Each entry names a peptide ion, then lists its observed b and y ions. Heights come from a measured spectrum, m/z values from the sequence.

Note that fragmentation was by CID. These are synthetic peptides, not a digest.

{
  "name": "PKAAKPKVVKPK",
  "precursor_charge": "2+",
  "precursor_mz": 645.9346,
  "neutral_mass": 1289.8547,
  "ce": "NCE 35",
  "ms2": [[226.155, 25, "b2+"], [244.166, 26, "y2+"], [297.192, 12, "b3+"], [349.750, 1, "y6++"], [368.229, 17, "b4+"], [372.261, 9, "y3+"], [460.308, 1, "b9++"], [471.329, 4, "y4+"], [496.324, 32, "b5+"], [524.355, 36, "b10++"], [533.361, 28, "y10++"], [570.397, 7, "y5+"], [572.882, 26, "b11++"], [593.377, 29, "b6+"], [597.408, 29, "y11++"], [698.492, 3, "y6+"], [721.472, 5, "b7+"], [795.545, 84, "y7+"], [820.540, 7, "b8+"], [919.609, 41, "b9+"], [923.640, 21, "y8+"], [994.677, 15, "y9+"], [1047.704, 100, "b10+"], [1065.714, 37, "y10+"], [1144.756, 4, "b11+"], [1193.809, 1, "y11+"]]
}

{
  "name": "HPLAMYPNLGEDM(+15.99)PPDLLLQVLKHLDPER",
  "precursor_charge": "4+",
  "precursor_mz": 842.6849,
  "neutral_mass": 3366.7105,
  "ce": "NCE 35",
  "ms2": [[357.176, 1, "b6++"], [383.696, 2, "y6++"], [401.214, 8, "y3+"], [419.240, 2, "b4+"], [462.723, 2, "b8++"], [487.624, 1, "y12+++"], [516.241, 2, "y4+"], [519.266, 6, "b9++"], [525.319, 2, "y13+++"], [547.776, 3, "b10++"], [550.281, 4, "b5+"], [553.819, 1, "y9++"], [563.661, 1, "y14+++"], [596.012, 3, "y15+++"], [612.298, 4, "b11++"], [617.849, 2, "y10++"], [628.363, 43, "y16+++"], [669.811, 5, "b12++"], [674.391, 3, "y11++"], [677.375, 12, "y17+++"], [713.344, 20, "b6+"], [715.717, 12, "y18+++"], [730.933, 4, "y12++"], [743.329, 17, "b13++"], [758.731, 5, "y19+++"], [766.384, 6, "y6+"], [777.739, 20, "y20+++"], [787.475, 4, "y13++"], [791.855, 1, "b14++"], [810.397, 7, "b7+"], [815.433, 26, "y21+++"], [853.448, 2, "y22+++"], [868.118, 2, "b23+++"], [885.799, 15, "y23+++"], [893.515, 13, "y15++"], [894.479, 8, "y7+"], [897.895, 2, "b16++"], [913.805, 3, "b24+++"], [924.440, 15, "b8+"], [940.153, 6, "y24+++"], [942.041, 100, "y16++"], [951.499, 3, "b25+++"], [954.437, 4, "b17++"], [983.833, 4, "y25+++"], [989.842, 7, "b26+++"], [1007.563, 7, "y8+"], [1010.979, 3, "b18++"], [1015.559, 22, "y17++"], [1022.193, 3, "b27+++"], [1037.524, 16, "b9+"], [1045.207, 9, "y27+++"], [1065.207, 7, "b28+++"], [1067.521, 3, "b19++"], [1073.072, 33, "y18++"], [1077.558, 5, "y28+++"], [1094.545, 7, "b10+"], [1106.632, 2, "y9+"], [1137.594, 5, "y19++"], [1166.104, 32, "y20++"], [1181.084, 2, "b21++"], [1222.646, 3, "y21++"], [1223.588, 5, "b11+"], [1279.668, 2, "y22++"], [1338.615, 2, "b12+"], [1484.259, 1, "b26++"], [1485.650, 4, "b13+"]]
}

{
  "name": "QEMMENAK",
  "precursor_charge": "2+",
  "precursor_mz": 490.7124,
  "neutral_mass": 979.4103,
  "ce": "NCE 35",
  "ms2": [[147.113, 3, "y1+"], [218.150, 5, "y2+"], [231.121, 2, "y4++"], [258.108, 9, "b2+"], [296.642, 2, "y5++"], [332.193, 30, "y3+"], [362.162, 29, "y6++"], [389.149, 3, "b3+"], [426.683, 4, "y7++"], [461.235, 100, "y4+"], [592.276, 43, "y5+"], [649.232, 1, "b5+"], [723.316, 23, "y6+"], [834.312, 2, "b7+"], [852.359, 1, "y7+"]]
}